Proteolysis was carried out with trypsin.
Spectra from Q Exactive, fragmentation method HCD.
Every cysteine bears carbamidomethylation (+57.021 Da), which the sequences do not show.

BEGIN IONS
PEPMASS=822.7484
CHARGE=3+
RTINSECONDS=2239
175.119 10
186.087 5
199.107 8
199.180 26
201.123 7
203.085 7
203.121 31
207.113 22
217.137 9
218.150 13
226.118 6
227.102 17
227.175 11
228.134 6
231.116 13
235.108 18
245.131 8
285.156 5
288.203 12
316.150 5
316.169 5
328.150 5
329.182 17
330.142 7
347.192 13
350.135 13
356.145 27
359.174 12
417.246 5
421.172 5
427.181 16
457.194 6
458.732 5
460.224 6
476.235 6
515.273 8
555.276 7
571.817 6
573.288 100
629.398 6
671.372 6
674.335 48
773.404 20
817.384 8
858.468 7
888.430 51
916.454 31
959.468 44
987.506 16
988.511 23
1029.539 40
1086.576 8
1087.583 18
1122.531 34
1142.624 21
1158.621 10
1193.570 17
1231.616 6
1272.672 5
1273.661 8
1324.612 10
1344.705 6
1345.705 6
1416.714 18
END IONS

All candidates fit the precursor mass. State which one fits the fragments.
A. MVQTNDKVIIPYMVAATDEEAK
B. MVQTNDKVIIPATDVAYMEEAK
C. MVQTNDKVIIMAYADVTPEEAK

C
Matching the b and y ions to the spectrum gives 14 for A, 14 for B and 23 for C.

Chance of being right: 99%
Marked peaks:
m/z 218.15: y2
m/z 347.19: y3
m/z 476.24: y4
m/z 573.29: y5
m/z 674.34: y6
m/z 773.40: y7
m/z 888.43: y8
m/z 959.47: y9
m/z 1122.53: y10
m/z 1193.57: y11
m/z 1324.61: y12
m/z 231.12: b2
m/z 359.17: b3
m/z 460.22: b4
m/z 817.38: b7
m/z 916.45: b8
m/z 458.73: b8 2+
m/z 1029.54: b9
m/z 515.27: b9 2+
m/z 1142.62: b10
m/z 571.82: b10 2+
m/z 1273.66: b11
m/z 1344.71: b12
m/z 201.12: y2-NH3
m/z 329.18: y3-H2O
m/z 555.28: y5-H2O
m/z 203.12: a2
m/z 199.11: internal TP
m/z 203.09: internal MA
m/z 207.11: internal AY-CO
m/z 217.14: internal IM-CO
m/z 227.10: internal PE
m/z 228.13: internal VQ
m/z 235.11: internal AY
m/z 245.13: internal IM
m/z 316.15: internal DVT
m/z 316.17: internal IMA
m/z 328.15: internal TPE
m/z 350.14: internal YAD
m/z 356.15: internal PEE
m/z 421.17: internal AYAD
m/z 427.18: internal PEEA
m/z 457.19: internal TPEE
m/z 1345.71: b12 isotope
Probably mixed in: LIGSNAVENDVIEIR, 2+, precursor 821.45. Ions: y1 175.12, b2 227.18, y2 288.20, y3 417.25, y5 629.40, y7 858.47, y8 987.51, y9 1086.58